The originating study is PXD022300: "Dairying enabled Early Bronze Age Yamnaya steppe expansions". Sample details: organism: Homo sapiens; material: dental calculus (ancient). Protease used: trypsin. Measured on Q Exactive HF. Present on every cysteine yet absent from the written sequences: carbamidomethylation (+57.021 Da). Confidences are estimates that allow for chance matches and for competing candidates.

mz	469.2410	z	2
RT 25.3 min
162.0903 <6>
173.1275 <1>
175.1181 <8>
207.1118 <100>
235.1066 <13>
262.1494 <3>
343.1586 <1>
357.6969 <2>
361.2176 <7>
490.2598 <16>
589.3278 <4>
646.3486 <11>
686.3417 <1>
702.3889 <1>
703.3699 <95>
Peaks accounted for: 175.12 -> y1, 262.15 -> y2, 361.22 -> y3, 490.26 -> y4, 589.33 -> y5, 646.35 -> y6, 703.37 -> y7, 235.11 -> b2, 686.34 -> y7-NH3, 207.11 -> a2, 343.16 -> internal GGVQ(deam)
First choice: SFGGVQ(deam)VSR (almost certain, 99%)
PTMs: deamidation on Q6 | Molecular formula: C40H64N12O14 | Intensity explained: 96% | Cleavages seen: 7 of 8 | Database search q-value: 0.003 | Precursor neutral mass: 936.467 Da